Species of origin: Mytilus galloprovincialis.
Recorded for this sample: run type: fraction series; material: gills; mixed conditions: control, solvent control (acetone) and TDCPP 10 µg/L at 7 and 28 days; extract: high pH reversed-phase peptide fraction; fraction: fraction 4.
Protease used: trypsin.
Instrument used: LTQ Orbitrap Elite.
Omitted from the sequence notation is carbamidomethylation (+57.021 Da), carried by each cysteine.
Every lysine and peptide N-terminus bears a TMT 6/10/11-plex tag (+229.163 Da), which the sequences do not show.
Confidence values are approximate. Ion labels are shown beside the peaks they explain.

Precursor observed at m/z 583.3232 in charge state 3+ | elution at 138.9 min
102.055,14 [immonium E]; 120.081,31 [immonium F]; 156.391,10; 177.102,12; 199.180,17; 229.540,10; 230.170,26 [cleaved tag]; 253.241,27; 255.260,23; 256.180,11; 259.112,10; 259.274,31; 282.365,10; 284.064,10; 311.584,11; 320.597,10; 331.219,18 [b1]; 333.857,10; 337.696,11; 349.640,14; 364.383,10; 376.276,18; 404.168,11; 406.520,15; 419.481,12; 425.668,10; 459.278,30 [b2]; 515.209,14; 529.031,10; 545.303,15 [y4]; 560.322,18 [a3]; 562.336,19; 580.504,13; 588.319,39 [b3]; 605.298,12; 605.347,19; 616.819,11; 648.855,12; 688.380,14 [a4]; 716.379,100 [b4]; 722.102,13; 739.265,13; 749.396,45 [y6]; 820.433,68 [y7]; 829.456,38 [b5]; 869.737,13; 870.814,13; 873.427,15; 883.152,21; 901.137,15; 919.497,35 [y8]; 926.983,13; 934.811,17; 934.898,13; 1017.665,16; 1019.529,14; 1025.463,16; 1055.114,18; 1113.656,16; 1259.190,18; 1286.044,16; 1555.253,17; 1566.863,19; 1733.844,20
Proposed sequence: TQEQIVAGFQELR
Conf.: near certain
Other contenders: none
Mods: only the fixed ones; Monoisotopic mass: 1746.9467 Da; Precursor error: +0.6 ppm; Explained intensity: 40%; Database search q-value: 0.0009; Taxon: Mytilus galloprovincialis